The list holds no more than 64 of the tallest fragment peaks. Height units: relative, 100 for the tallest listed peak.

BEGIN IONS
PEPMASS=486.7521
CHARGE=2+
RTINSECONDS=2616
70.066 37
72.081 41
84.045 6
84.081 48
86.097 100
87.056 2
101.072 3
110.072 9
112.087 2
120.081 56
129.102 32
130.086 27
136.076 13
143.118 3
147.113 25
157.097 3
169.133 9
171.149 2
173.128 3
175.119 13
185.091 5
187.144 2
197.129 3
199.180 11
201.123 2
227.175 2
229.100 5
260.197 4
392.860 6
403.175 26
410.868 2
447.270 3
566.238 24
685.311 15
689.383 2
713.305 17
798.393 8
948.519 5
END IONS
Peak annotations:
84.081: imm(K-NH3)
86.097: imm(L/I)
112.087: imm(R-NH3)
120.081: imm(F)
129.102: y1-H2O
130.086: y1-NH3
136.076: imm(Y)
147.113: y1
260.197: y2
403.175: b3
566.238: b4
685.311: a5
713.305: b5
Sequence: RMDYFLK
Estimated confidence: 0.95
Mods: none
Calculated mass: 971.4899 Da
Backbone bonds with an ion: 4 of 6
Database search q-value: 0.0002

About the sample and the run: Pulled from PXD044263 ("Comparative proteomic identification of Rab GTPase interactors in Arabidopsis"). The sample was obtained from Arabidopsis thaliana. Sample conditions: strain: Col-0; material: roots; treatment: naphthyl acetic acid; dose: 5 µM; time: 3 days after treatment (17 days growth); medium: 0.3x Murashige and Skoog, 1% sucrose, liquid; extract: anti-GFP co-immunoprecipitation of crosslinked microsomes. Cleaved with trypsin. The mass spectrometer used for acquisition was Q Exactive.